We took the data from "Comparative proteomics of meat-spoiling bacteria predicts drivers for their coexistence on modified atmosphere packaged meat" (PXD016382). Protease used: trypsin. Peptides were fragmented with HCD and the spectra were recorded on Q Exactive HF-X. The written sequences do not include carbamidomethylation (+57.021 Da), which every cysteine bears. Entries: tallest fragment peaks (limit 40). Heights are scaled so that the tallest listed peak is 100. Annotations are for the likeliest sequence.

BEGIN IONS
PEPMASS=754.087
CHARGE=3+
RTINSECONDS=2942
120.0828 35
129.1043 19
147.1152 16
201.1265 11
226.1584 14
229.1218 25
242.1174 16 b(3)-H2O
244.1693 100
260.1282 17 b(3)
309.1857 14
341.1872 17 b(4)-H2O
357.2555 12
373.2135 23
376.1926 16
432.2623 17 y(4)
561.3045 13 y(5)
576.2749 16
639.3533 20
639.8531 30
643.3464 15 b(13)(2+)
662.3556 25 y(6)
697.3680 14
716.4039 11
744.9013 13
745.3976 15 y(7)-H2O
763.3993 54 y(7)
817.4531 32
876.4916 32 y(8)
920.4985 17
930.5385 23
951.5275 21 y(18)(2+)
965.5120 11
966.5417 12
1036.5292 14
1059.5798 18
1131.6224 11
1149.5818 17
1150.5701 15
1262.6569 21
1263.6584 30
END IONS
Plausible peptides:
  TGTVTN(deam)GKPVLTDVITTEGVTR: 0.75
Precursor neutral mass: 2259.239 Da